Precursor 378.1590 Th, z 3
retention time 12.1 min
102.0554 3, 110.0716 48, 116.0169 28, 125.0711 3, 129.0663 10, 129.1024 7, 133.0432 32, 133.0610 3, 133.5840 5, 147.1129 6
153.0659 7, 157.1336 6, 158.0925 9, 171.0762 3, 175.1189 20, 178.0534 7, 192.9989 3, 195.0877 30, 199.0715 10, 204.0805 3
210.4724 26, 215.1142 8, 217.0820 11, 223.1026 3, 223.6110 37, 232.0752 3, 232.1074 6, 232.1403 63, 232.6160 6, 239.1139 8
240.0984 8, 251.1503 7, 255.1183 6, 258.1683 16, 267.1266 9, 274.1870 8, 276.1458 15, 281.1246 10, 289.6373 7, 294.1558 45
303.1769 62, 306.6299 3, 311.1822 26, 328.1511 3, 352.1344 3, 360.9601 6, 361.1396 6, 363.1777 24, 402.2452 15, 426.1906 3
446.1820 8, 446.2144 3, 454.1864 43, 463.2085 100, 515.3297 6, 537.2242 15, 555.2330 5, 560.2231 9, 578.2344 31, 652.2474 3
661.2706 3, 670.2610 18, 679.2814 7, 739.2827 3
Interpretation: HGVC[Carbamidomethyl]TDC[Carbamidomethyl]AGR
Estimated probability: 99%
Close rivals: none found
Formula: C42H69N17O16S2; Calculated monoisotopic mass: 1131.4550 Da; Precursor mass error: +0.2 ppm; Matched intensity: 65%; Protein match: Zinc finger and BTB domain-containing protein 46 (ZBTB46, Q86UZ6); Position in protein: 498-507; Neutral mass: 1131.455 Da
Peak assignments: 463.2085 y(4), 232.1403 y(2), 303.1769 y(3), 110.0716 imm(H), 294.1558 b(3), 454.1864 b(4), 133.0432 imm(C(cam)), 578.2344 y(5), 195.0877 b(2), 175.1189 y(1), 670.2610 b(6), 276.1458 b(3)-H2O, 537.2242 b(5)-H2O, 217.0820 int. TD, 129.0663 int. AG, 199.0715 int. TD-H2O, 158.0925 y(1)-NH3, 560.2231 y(5)-H2O, 446.1820 y(4)-NH3, 215.1142 y(2)-NH3, 679.2814 y(6), 232.1074 y(4)++, 555.2330 b(5), 426.1906 a(4), 204.0805 int. C[Carbamidomethyl]A-CO, 661.2706 y(6)-H2O, 232.0752 int. C[Carbamidomethyl]A, 652.2474 b(6)-H2O

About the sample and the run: The sample comes from Homo sapiens. Sample details: strain: U2OS; material: cells; method: Q Exactive HF; fraction: F1. Protease: trypsin. Precursors were fragmented using HCD.